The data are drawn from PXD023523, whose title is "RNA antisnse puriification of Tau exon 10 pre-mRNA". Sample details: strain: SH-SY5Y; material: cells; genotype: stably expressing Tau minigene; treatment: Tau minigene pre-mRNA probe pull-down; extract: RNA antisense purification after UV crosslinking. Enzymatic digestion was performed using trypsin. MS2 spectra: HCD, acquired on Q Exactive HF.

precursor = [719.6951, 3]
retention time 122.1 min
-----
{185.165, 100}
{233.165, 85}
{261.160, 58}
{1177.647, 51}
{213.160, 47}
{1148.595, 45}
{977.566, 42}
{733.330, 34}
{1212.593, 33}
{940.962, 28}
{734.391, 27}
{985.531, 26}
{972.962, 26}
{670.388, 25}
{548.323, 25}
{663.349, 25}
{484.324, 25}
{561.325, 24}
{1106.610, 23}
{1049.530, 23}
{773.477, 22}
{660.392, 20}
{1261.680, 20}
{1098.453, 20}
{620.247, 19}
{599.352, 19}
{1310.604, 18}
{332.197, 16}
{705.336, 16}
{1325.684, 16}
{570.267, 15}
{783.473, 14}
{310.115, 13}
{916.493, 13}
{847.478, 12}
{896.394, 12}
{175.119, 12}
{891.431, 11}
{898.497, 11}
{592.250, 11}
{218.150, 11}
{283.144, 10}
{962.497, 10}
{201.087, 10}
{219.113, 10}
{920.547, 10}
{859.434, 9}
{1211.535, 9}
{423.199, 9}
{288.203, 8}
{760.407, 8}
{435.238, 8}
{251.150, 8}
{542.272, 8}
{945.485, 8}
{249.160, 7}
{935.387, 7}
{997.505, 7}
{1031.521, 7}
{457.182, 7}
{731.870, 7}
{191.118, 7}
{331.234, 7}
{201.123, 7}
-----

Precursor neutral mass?
2156.063 Da. Working: subtract the proton mass 1.00728 from the m/z, then multiply by 3.

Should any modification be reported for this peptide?
Yes, modified as follows: oxidation on M16.

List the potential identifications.
VLYFGDHLYSDLADLM(+15.99)LR
ID confidence: near certain, 99%

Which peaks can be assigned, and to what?
| m/z | ion |
|---|---|
| 175.119 | y1 |
| 288.203 | y2 |
| 435.238 | y3 |
| 548.323 | y4 |
| 663.349 | y5 |
| 734.391 | y6 |
| 847.478 | y7 |
| 962.497 | y8 |
| 1049.530 | y9 |
| 1212.593 | y10 |
| 1325.684 | y11 |
| 731.870 | y12++ |
| 891.431 | y15++ |
| 972.962 | y16++ |
| 213.160 | b2 |
| 945.485 | b8 |
| 1310.604 | b11 |
| 484.324 | y4-CH4SO |
| 599.352 | y5-CH4SO |
| 670.388 | y6-CH4SO |
| 783.473 | y7-CH4SO |
| 898.497 | y8-CH4SO |
| 985.531 | y9-CH4SO |
| 1031.521 | y9-H2O |
| 1148.595 | y10-CH4SO |
| 1261.680 | y11-CH4SO |
| 859.434 | y15-CH4SO++ |
| 940.962 | y16-CH4SO++ |
| 185.165 | a2 |
| 310.115 | int. GDH |
| 423.199 | int. GDHL |
| 457.182 | int. FGDH |
Another precursor seems to contribute: LFAEGFLVTEIAK, 2+, precursor 719.40. Ions: y2 218.150, b2 261.160, y3 331.234, b3 332.197, y5 561.325, y6 660.392, y7 773.477, y8 920.547, y9 977.566, y10 1106.610, y11 1177.647